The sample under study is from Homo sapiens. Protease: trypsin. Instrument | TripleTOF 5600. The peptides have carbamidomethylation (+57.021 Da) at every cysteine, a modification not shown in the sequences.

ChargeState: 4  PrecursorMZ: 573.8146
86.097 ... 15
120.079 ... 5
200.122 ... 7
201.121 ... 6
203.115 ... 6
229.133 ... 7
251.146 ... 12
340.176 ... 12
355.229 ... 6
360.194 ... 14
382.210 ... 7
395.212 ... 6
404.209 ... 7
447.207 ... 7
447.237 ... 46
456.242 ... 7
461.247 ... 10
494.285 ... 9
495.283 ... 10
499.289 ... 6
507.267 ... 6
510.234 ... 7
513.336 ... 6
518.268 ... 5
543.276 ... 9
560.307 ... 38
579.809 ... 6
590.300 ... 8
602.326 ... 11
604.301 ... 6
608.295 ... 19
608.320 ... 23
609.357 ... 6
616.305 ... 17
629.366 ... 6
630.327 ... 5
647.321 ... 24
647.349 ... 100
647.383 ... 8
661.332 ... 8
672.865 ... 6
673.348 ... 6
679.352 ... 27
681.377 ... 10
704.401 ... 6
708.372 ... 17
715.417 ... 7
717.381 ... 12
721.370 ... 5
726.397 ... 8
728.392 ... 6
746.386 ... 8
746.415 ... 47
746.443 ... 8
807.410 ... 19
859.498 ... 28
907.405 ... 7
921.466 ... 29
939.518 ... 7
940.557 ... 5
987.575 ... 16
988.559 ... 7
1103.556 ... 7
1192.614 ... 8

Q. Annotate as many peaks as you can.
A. 360.19 (y3), 447.24 (y4), 560.31 (y5), 647.35 (y6), 746.42 (y7), 859.50 (y8), 987.58 (y10), 494.29 (y10 2+), 251.15 (b2), 608.32 (b7), 679.35 (b8), 340.18 (b8 2+), 807.41 (b9), 404.21 (b9 2+), 921.47 (b10), 1192.61 (b13), 717.38 (b16 2+), 229.13 (y2-NH3), 630.33 (y6-NH3), 728.39 (y7-H2O), 590.30 (b7-H2O), 661.33 (b8-H2O), 1103.56 (b12-H2O), 672.87 (b15-H2O 2+), 673.35 (b15-NH3 2+), 708.37 (b16-H2O 2+), 86.10 (immonium L/I)

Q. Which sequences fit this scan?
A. LHGSVGGAQNLSALGALVSLSNAR (confident, 99%)

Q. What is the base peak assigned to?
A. The ion y6 accounts for m/z 647.349: the last 6 residues (SLSNAR), charge 1+.

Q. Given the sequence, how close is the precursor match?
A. Error in ppm: -2.3 (calculated m/z 573.8159).

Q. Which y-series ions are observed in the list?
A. y3, y4, y5, y6, y7, y8 and y10.